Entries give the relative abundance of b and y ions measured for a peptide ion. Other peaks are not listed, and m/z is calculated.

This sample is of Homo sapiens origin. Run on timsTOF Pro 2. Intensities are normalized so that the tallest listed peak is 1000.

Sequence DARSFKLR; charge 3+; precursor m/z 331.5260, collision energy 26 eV
563.3664 Th / 1000 y4+
416.2980 Th / 873 y3+
343.1725 Th / 661 b3+
818.4519 Th / 643 b7+
288.2030 Th / 618 y2+
325.7029 Th / 600 y5++
650.3984 Th / 558 y5+
215.6059 Th / 55 b4++

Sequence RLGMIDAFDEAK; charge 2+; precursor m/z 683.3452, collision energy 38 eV
571.3384 Th / 1000 b5+
462.2195 Th / 978 y4+
1148.5405 Th / 978 b10+
218.1499 Th / 956 y2+
757.4025 Th / 922 b7+
1219.5776 Th / 844 b11+
1019.4979 Th / 733 b9+
686.3654 Th / 645 b6+
904.4709 Th / 622 b8+
680.3250 Th / 533 y6+
1209.5820 Th / 322 y11+
458.2544 Th / 244 b4+
609.2878 Th / 111 y5+

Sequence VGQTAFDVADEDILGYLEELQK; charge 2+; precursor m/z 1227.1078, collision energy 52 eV
818.4043 Th / 1000 b8+
1449.7472 Th / 906 y12+
388.2554 Th / 891 y3+
604.3090 Th / 875 b6+
646.3406 Th / 859 y5+
1248.5378 Th / 852 b12+
719.3359 Th / 727 b7+
1004.4684 Th / 672 b10+
1205.6776 Th / 633 y10+
979.5095 Th / 586 y8+
1474.7061 Th / 492 b14+
1564.7740 Th / 484 y13+
759.4247 Th / 438 y6+
1092.5935 Th / 414 y9+
517.2980 Th / 406 y4+
1531.7275 Th / 406 b15+
922.4880 Th / 398 y7+
1133.5110 Th / 375 b11+
889.4414 Th / 336 b9+
1320.7046 Th / 305 y11+
1361.6219 Th / 172 b13+
1635.8112 Th / 70 y14+

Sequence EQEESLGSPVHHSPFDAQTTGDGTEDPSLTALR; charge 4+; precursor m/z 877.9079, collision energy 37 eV
872.4836 Th / 1000 y8+
757.4567 Th / 777 y7+
379.2320 Th / 659 y7++
580.3013 Th / 586 y11++
1038.9666 Th / 568 b19++
436.7455 Th / 541 y8++
767.3732 Th / 518 y15++
660.4039 Th / 495 y6+
1089.4904 Th / 495 b20++
359.2401 Th / 468 y3+
573.3719 Th / 464 y5+
665.8047 Th / 455 b12++
1175.5145 Th / 455 b22++
1204.0253 Th / 427 b23++
1090.0111 Th / 405 y21++
603.2256 Th / 400 b5+
773.3312 Th / 400 b7+
716.8494 Th / 391 y14++
924.4134 Th / 391 b17++
1001.5262 Th / 382 y9+
387.1510 Th / 377 b3+
1118.0011 Th / 368 b21++
551.7906 Th / 354 y10++
637.8148 Th / 341 y12++
460.2878 Th / 336 y4+
1331.6438 Th / 327 y13+
860.3632 Th / 277 b8+
709.3207 Th / 273 b13++
888.8948 Th / 273 b16++
716.3098 Th / 255 b6+
831.3813 Th / 232 b15++
666.3255 Th / 214 y13++
1319.0704 Th / 186 b25++
1102.5739 Th / 182 y10+
1159.5953 Th / 173 y11+
1376.5839 Th / 132 b26++
757.8472 Th / 41 b14++